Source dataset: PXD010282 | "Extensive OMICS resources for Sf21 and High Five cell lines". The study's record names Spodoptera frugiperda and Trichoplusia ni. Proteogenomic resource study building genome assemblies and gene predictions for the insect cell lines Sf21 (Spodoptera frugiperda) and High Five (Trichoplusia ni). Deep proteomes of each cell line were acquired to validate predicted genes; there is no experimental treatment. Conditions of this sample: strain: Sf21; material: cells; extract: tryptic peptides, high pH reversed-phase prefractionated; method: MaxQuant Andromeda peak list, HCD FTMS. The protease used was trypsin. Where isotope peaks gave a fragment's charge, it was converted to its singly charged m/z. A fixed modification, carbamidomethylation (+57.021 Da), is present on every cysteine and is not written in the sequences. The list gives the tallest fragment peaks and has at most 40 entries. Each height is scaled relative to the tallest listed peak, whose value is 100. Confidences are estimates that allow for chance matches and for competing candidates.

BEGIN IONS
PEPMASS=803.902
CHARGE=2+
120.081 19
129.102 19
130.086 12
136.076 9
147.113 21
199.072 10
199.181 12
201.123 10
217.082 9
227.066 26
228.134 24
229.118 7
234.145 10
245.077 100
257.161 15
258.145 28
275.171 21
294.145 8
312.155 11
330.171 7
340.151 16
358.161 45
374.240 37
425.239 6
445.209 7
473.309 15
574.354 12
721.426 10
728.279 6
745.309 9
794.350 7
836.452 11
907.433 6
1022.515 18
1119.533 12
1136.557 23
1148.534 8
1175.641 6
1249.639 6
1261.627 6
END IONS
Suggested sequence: EDLLNGEDFTVVQK
Confidence: 99%
Mods: none; Bond coverage: 11 of 13; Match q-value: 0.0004; Neutral mass: 1605.789 Da; Order taken from the database: E1-D2, G6-E7
Fragment annotation: 147.113 is y1, 275.171 is y2, 374.240 is y3, 473.309 is y4, 574.354 is y5, 721.426 is y6, 836.452 is y7, 1022.515 is y9, 1136.557 is y10, 1249.639 is y11, 245.077 is b2, 358.161 is b3, 129.102 is y1-H2O, 130.086 is y1-NH3, 257.161 is y2-H2O, 258.145 is y2-NH3, 1119.533 is y10-NH3, 227.066 is b2-H2O, 340.151 is b3-H2O, 217.082 is a2, 201.123 is TV internal, 228.134 is LN internal, 229.118 is DL internal, 120.081 is imm(F)